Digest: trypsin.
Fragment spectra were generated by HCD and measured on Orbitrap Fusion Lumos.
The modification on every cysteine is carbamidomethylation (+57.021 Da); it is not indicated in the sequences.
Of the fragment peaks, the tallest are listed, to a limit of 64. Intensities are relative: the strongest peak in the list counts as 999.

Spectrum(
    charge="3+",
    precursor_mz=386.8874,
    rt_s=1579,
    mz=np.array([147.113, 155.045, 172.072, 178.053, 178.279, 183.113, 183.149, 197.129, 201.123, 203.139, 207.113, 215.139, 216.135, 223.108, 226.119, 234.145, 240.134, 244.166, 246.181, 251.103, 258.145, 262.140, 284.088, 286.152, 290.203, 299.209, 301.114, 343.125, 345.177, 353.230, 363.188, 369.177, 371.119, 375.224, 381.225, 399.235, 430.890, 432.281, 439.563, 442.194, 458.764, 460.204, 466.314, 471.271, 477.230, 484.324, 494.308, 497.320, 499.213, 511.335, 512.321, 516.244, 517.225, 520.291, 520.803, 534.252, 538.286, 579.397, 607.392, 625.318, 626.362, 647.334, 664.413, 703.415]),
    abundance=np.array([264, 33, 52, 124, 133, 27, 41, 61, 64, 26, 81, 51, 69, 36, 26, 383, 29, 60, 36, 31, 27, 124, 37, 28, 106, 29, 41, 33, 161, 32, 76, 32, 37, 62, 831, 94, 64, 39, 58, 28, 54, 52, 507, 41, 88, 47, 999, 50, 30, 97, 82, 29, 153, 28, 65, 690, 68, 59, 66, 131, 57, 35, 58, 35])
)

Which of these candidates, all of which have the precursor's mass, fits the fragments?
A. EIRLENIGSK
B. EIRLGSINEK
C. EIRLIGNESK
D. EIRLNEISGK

Option C. How many b and y ions match? 6 for A, 5 for B, 9 for C and 6 for D.

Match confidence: 99%
Peak assignments: 147.11: y1, 234.15: y2, 363.19: y3, 477.23: y4, 534.25: y5, 647.33: y6, 458.76: y8++, 399.24: b3, 512.32: b4, 216.14: y2-H2O, 345.18: y3-H2O, 460.20: y4-NH3, 516.24: y5-H2O, 517.23: y5-NH3, 381.23: b3-H2O, 494.31: b4-H2O, 607.39: b5-H2O, 664.41: b6-H2O, 215.14: a2, 484.32: a4, 172.07: int. GN, 301.11: int. GNE